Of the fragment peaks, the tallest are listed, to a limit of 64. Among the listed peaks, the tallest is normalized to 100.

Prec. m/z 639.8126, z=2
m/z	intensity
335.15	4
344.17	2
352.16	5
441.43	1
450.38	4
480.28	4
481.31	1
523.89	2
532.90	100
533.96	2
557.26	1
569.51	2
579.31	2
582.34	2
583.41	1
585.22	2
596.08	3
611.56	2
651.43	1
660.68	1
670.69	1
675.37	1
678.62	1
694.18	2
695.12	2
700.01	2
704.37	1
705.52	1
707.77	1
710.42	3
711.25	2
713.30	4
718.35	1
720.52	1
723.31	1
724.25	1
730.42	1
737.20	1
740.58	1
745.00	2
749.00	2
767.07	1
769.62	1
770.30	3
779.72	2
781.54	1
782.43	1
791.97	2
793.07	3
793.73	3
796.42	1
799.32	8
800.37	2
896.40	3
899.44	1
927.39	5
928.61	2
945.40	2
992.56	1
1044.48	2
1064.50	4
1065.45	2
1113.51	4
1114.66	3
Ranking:
  DVPAGEMVKWF (confidence 99%)
Modifications: none; Formula: C60H87N13O16S; Error: -0.6 ppm; Share of listed intensity explained: 64%; Backbone bonds with an ion: 7 of 10; Source protein: Probable 5-methyltetrahydropteroyltriglutamate--homocysteine methyltransferase (met26, Q9UT19); Position in protein: 113-123; Order not shown by the fragments: D1-V2, P3-A4, G5-E6
Peak identities: y2-NH3 335.15; y2 352.16; y3 480.28; y3 13C 481.31; y9^2+ 532.90; y4 579.31; y5 710.42; y5 13C 711.25; b8 799.32; b8 13C 800.37; y7 896.40; b9 927.39; y9 1064.50; y9 13C 1065.45; b10 1113.51; b10 13C 1114.66

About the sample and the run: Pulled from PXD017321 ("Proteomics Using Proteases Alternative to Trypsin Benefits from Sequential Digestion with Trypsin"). Sample source (organism): Schizosaccharomyces pombe OY26. Recorded for this sample: strain: oy26; material: whole cell lysate; extract: in-gel digest with AspN. Protease: Asp-N. The instrument was LTQ Orbitrap Elite, and the fragmentation method was CID. Expect fragment mass errors of up to 0.5 m/z.